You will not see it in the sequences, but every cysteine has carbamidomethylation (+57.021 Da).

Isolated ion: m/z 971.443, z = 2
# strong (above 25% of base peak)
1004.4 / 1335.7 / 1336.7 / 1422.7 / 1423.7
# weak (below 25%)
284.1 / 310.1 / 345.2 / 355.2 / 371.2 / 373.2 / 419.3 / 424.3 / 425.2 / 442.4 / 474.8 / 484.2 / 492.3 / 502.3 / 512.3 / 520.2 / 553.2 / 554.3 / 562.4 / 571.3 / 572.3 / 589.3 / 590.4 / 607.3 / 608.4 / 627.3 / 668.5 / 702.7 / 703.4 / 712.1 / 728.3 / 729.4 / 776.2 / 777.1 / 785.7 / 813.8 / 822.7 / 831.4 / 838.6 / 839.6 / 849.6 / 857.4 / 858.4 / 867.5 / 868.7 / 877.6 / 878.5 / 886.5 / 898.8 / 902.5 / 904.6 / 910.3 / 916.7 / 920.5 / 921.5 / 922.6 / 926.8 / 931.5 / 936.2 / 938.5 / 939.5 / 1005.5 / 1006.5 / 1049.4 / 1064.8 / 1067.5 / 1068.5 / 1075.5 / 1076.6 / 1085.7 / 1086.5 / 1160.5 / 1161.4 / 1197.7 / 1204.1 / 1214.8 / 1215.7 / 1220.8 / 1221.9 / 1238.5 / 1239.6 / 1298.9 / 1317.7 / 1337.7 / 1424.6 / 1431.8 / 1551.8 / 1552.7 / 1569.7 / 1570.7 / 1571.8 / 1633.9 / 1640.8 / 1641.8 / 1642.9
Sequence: STLAFSPYAFETDSDYK
Confidence: 99%
Formula: C89H124N18O31 | Matched intensity: 73% | Backbone bonds with an ion: 13 of 16 | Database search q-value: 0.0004 | Protein match: Protein p97 cilium adhesin (P97, Q601L9) | Protein's organism: Mesomycoplasma hyopneumoniae | Neutral mass: 1940.871 Da
Annotation: 284.1: b3-H2O, 345.2: a4, 355.2: b4-H2O, 373.2: b4, 425.2: y3, 492.3: a5, 502.3: b5-H2O, 512.3: y4, 520.2: b5, 589.3: b6-H2O, 607.3: b6, 608.4: b6 M+1, 627.3: y5, 668.5: y11++, 728.3: y6, 729.4: y6 M+1, 849.6: b8-H2O, 857.4: y7, 858.4: y7 M+1, 867.5: b8, 877.6: y15++, 920.5: b9-H2O, 921.5: b9-H2O M+1, 938.5: b9, 1004.4: y8, 1005.5: y8 M+1, 1067.5: b10-H2O, 1075.5: y9, 1076.6: y9 M+1, 1085.7: b10, 1214.8: b11, 1238.5: y10, 1239.6: y10 M+1, 1317.7: y11-H2O, 1335.7: y11, 1336.7: y11 M+1, 1422.7: y12, 1423.7: y12 M+1, 1551.8: y13-H2O, 1569.7: y13, 1570.7: y13 M+1, 1640.8: y14, 1641.8: y14 M+1

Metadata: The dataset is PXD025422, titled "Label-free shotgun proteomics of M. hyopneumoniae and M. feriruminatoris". The study's record names Mesomycoplasma hyopneumoniae 232 and Mycoplasma feriruminatoris. The sample: strain: 232; material: cells; medium: Hayflick medium without glucose with 0.5% sodium pyruvate; time: 48 h growth. Digestion: trypsin. MS2 spectra: CID, acquired on LTQ Orbitrap Velos. Expect fragment mass errors of up to 0.5 m/z.